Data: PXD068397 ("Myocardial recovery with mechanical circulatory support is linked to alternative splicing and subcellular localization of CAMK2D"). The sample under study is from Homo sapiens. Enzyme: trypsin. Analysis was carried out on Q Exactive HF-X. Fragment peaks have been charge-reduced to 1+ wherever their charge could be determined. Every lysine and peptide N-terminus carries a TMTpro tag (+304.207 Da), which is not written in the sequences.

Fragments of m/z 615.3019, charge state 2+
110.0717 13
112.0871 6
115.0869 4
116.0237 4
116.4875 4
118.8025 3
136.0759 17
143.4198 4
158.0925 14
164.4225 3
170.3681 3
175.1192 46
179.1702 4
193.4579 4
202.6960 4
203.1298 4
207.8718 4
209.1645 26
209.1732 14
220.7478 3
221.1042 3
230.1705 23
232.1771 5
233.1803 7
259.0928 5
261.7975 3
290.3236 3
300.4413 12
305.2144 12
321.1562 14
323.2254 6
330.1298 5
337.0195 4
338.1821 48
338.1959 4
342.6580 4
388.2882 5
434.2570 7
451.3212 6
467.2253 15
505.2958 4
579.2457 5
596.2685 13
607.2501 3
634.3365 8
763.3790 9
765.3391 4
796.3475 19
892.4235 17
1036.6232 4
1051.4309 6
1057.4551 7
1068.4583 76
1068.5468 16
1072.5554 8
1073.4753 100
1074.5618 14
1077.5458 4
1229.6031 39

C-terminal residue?
R (arginine).

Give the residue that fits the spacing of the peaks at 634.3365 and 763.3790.
Gap: 129.0425 | Match: glutamate (E) | Residue mass: 129.0426

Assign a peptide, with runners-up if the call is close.
EAEEEYR, probability 0.99

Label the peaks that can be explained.
| m/z | ion |
|---|---|
| 112.0871 | immonium R-NH3 |
| 136.0759 | immonium Y |
| 158.0925 | y(1)-NH3 |
| 175.1192 | y(1) |
| 305.2144 | intact tag |
| 321.1562 | y(2)-NH3 |
| 330.1298 | int AEE |
| 338.1821 | y(2) |
| 434.2570 | b(1) |
| 467.2253 | y(3) |
| 505.2958 | b(2) |
| 579.2457 | y(4)-NH3 |
| 596.2685 | y(4) |
| 634.3365 | b(3) |
| 763.3790 | b(4) |
| 796.3475 | y(6) |
| 892.4235 | b(5) |
| 1229.6031 | parent |

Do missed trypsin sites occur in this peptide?
None present.

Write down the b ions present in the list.
b1, b2, b3, b4 and b5.